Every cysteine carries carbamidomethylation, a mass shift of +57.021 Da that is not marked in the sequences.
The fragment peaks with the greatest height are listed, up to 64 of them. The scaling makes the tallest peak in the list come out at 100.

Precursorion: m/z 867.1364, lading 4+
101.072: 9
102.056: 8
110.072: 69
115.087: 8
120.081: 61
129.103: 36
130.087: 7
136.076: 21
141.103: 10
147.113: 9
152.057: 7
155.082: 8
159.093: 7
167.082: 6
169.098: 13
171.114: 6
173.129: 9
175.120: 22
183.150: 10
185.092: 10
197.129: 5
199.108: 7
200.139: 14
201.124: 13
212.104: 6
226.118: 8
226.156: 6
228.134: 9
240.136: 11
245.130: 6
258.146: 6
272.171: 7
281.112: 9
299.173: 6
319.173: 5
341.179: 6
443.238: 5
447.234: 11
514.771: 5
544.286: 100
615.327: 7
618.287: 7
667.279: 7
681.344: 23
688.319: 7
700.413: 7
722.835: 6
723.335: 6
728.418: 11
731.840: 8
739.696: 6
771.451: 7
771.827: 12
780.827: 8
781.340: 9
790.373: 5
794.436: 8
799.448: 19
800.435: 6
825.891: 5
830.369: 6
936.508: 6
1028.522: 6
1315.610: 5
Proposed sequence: RGSNLSIAHS(ph)DDGTSVATTEAGDDSFLHPGASGR
Confidence in the match: fair, 75%
Could also be: RGSNLSIAHSDDGTS(ph)VATTEAGDDSFLHPGASGR (speculative, 10%); RGSNLSIAHSDDGT(ph)SVATTEAGDDSFLHPGASGR (speculative, 5%)
Localization is not certain.
Species: Neurospora crassa
Ion assignments (top candidate): 102.056 [imm(E)] | 110.072 [imm(H)] | 120.081 [imm(F)] | 155.082 [int(PG)] | 171.114 [int(VA)] | 173.129 [int(LS-CO)] | 175.120 [y1] | 200.139 [int(NL-CO)] | 201.124 [int(LS)] | 226.118 [int(PGA)] | 228.134 [int(NL)] | 240.136 [int(SVA-H2O)] | 258.146 [int(SVA)] | 319.173 [y3] | 341.179 [y7^2] | 447.234 [y5] | 514.771 [y10^2] | 544.286 [y6] | 615.327 [b6] | 618.287 [b12-H3PO4^2] | 667.279 [b12^2] | 681.344 [y7] | 700.413 [a7] | 728.418 [b7] | 771.451 [a8] | 780.827 [b15-H2O^2] | 790.373 [b16-H3PO4^2] | 794.436 [y8] | 799.448 [b8] | 825.891 [b17-H3PO4^2] | 830.369 [b16-H2O^2] | 936.508 [b9] | 1028.522 [y10] | 1315.610 [y13]

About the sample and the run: The analysed material came from Neurospora crassa. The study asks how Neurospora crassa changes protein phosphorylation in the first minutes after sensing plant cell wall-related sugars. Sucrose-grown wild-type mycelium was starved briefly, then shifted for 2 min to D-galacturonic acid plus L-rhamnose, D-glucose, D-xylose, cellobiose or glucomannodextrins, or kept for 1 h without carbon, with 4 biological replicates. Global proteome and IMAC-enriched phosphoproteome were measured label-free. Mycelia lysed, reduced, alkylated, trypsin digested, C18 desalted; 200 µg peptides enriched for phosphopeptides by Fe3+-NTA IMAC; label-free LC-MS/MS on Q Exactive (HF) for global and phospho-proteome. Sample conditions: strain: FGSC 2489; genotype: wild type; medium: Vogel's salts, pre-grown on 2% sucrose; treatment: D-glucose; dose: 2 mM; time: 2 minute; extract: IMAC phosphopeptide enrichment. The enzyme used for digestion was trypsin.